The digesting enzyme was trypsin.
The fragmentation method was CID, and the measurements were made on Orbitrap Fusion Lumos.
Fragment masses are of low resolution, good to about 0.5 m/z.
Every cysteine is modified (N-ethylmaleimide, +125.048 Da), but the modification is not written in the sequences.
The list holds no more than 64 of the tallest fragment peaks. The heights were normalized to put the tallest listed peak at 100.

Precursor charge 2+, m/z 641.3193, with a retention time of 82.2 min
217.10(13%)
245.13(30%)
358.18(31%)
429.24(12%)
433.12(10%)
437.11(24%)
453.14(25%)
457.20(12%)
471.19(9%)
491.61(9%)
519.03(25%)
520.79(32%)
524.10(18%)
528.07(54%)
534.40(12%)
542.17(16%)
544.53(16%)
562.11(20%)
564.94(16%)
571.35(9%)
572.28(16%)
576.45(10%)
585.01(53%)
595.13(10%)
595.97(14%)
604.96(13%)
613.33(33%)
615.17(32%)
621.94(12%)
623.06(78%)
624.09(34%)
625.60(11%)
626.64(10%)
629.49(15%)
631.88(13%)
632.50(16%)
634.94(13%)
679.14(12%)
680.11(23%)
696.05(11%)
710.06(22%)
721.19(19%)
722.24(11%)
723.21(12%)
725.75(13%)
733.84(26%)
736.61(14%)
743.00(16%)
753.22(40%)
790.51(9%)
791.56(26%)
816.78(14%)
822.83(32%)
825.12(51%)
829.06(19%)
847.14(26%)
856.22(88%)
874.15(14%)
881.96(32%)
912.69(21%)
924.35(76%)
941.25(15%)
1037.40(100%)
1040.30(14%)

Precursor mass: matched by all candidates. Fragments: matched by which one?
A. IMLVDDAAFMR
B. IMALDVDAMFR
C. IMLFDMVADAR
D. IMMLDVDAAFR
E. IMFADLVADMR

Candidate A.

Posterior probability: 99%
Fragment assignments:
ion	m/z
y3	453.14
y4	524.10
y5	595.13
y7	825.12
y8	924.35
y9	1037.40
y10²⁺	585.01
b2	245.13
b3	358.18
b4	457.20
b5	572.28
a2	217.10
a4	429.24
precursor-H2O²⁺	632.50